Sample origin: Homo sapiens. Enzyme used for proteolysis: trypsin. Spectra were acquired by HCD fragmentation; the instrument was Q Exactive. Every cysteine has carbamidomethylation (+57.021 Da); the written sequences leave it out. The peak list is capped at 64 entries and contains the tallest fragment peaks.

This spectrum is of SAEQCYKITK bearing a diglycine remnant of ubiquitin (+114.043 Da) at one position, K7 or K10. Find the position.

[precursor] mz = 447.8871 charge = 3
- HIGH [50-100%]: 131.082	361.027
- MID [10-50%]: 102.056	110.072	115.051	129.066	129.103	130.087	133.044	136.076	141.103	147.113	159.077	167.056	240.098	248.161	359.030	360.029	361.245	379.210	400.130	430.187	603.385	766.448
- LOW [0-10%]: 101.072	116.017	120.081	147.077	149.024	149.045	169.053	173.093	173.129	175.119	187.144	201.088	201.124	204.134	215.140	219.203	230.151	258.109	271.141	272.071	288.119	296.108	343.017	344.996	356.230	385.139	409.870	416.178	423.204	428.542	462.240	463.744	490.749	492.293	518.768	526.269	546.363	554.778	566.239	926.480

A fit to y1+ at 147.113, y2+ at 248.161 and y3+ at 361.245 is obtained with K7 and not with K10. Site = K7; peptide = SAEQCYK[GG]ITK.

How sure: very strong
Ion assignments: 131.082 is a2+, 248.161 is y2+, 159.077 is b2+, 147.113 is y1+, 129.103 is y1-H2O+, 136.076 is Imm-Y, 130.087 is y1-NH3+, 361.245 is y3+, 603.385 is y4+, 240.098 is EQ-H2O internal, 133.044 is Imm-C(cam), 102.056 is Imm-E, 766.448 is y5+, 173.093 is AE-CO internal, 518.768 is y7-H2O++, 230.151 is y2-H2O+, 258.109 is EQ internal, 201.088 is AE internal, 101.072 is Imm-Q, 926.480 is y6+, 288.119 is b3+, 356.230 is K[GG]I internal, 566.239 is CYK[GG] internal, 463.744 is y6++, 215.140 is IT internal, 416.178 is b4+, 187.144 is IT-CO internal